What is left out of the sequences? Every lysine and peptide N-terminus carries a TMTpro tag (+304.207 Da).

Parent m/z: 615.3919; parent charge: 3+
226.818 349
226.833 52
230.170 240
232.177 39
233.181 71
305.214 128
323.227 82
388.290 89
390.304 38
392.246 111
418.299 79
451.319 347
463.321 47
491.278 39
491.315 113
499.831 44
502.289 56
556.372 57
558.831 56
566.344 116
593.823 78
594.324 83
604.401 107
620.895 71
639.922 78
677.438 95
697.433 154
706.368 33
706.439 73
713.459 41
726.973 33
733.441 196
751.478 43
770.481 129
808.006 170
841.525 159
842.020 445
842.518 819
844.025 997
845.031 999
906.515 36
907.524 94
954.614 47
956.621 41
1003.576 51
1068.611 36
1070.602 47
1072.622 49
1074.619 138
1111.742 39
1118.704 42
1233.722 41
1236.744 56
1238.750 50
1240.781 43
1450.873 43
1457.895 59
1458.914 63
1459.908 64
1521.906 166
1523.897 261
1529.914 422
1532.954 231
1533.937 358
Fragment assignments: 305.214 cleaved tag | 392.246 b1+ | 451.319 y1+ | 463.321 a2+ | 491.315 b2+ | 499.831 y3++ | 556.372 y4++ | 566.344 y2+ | 604.401 b3+ | 620.895 y5++ | 639.922 b6++ | 677.438 y6++ | 697.433 b7++ | 726.973 y7++ | 733.441 b4+ | 1111.742 y4+ | 1240.781 y5+
Sequence: SVLELKDK (prob. 0.99)
Modified residues: only the fixed ones; Precursor error: -3.3 ppm; Bonds covered: 7 of 7; Protein match: Uncharacterized protein (Bd2746, Q6MJM7); Protein's organism: Bdellovibrio bacteriovorus; Residues the ladder does not order: none

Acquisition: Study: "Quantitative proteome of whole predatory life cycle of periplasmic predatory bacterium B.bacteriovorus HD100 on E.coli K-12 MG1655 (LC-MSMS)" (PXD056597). The material is from Bdellovibrio bacteriovorus HD100. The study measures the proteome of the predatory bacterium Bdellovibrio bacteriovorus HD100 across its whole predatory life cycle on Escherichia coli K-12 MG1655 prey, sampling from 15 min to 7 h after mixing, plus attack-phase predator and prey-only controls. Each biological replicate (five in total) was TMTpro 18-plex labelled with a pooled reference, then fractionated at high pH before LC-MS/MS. Sample details: strain: HD100 and K-12 MG1655; material: cell pellet; genotype: wild type; medium: Ca/HEPES buffer. Proteolysis was carried out with trypsin. Instrument: Orbitrap Fusion Lumos.